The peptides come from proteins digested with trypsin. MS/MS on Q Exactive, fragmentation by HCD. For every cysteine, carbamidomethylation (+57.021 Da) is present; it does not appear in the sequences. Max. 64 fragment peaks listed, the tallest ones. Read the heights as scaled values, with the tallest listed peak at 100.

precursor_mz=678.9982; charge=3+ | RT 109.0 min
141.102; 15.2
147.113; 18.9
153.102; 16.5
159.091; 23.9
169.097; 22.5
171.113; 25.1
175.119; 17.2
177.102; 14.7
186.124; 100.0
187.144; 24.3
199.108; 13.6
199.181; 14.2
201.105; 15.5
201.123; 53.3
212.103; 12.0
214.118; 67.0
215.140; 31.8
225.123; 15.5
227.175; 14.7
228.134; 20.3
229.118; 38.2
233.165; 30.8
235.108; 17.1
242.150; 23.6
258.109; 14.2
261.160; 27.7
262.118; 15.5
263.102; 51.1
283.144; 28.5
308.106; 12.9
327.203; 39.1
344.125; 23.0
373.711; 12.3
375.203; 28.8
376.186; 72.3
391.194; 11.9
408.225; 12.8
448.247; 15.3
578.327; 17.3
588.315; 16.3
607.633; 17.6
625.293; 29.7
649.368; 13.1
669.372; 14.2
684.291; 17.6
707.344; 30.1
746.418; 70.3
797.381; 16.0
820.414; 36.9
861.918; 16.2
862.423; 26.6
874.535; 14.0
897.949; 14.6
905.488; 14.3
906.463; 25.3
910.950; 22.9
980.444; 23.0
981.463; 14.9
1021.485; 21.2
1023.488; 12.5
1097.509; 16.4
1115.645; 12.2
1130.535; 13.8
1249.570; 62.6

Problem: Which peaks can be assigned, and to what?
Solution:
m/z 147.11: y1 +K
m/z 408.23: y3 +NF
m/z 261.16: y4++ +L
m/z 578.33: y5 +G
m/z 649.37: y6 +A
m/z 746.42: y7 +P
m/z 373.71: y7++
m/z 906.46: y8 +C
m/z 1021.49: y9 +D
m/z 1249.57: y11 +PM
m/z 625.29: y11++
m/z 214.12: b2 +NV
m/z 327.20: b3 +I
m/z 588.32: b5 +FN
m/z 391.19: y3-NH3
m/z 186.12: a2
m/z 242.15: int. AGL
m/z 344.13: int. PMD
m/z 375.20: int. IFN

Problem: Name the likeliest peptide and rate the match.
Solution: NVIFNPTPMDCPAGLNFK
Est. probability: 99%